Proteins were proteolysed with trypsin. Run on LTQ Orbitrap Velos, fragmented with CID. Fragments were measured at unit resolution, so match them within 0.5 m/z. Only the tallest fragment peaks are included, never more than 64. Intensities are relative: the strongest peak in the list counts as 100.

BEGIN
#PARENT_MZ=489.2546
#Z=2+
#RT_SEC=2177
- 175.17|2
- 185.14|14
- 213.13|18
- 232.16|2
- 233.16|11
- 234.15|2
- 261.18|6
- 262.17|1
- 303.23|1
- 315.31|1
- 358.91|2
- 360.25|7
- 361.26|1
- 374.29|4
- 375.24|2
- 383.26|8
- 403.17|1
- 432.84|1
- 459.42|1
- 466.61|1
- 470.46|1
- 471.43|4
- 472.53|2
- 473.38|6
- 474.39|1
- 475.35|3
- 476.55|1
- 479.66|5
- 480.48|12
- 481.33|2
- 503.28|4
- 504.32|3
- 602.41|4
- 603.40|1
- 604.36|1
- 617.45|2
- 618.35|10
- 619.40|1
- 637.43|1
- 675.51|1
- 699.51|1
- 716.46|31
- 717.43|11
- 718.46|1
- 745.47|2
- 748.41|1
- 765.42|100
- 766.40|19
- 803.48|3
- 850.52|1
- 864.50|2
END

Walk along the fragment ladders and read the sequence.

Precursor record: m/z 489.2546 | charge 2+ | neutral mass 976.495 Da.

We read the y series from the C-terminus, starting from water plus a proton (19.018):
y 374.29: +355.27 = a gap that this step does not resolve
y 503.28: +128.99 = E
y 618.35: +115.07 = D
y 765.42: +147.07 = F
y 864.50: +99.08 = V
From the last y ion up to MH+: 113.00 = L/I

Starting from a proton (1.007), the b series reads from the N-terminus:
b2 213.13: +212.12 = a gap, perhaps D + P, or L/I + V
b3 360.25: +147.12 = F
b4 475.35: +115.10 = D
b 803.48: +328.13 = a gap that this step does not resolve
From the last b ion to the whole peptide (MH+, less water): 156.01 = R

Joining the ladders at b 803.48 and y 374.29: 199.26 = a gap, perhaps A + K/Q

What the steps support is LVFDE(199.26 Da)R; they leave the rest open. L is written for L/I.

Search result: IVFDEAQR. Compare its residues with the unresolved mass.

AQ weighs 199.096, for the gap of 199.26.
Total: 976.498 Da calculated, 976.495 Da from the precursor.

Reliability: high, 99%
Labelled peaks:
m/z 185.14: a2
m/z 213.13: b2
m/z 360.25: b3
m/z 361.26: b3 M+1
m/z 374.29: y3
m/z 383.26: y6(2+)
m/z 475.35: b4
m/z 480.48: p-18(2+)
m/z 503.28: y4
m/z 618.35: y5
m/z 619.40: y5 M+1
m/z 765.42: y6
m/z 766.40: y6 M+1
m/z 803.48: b7
m/z 864.50: y7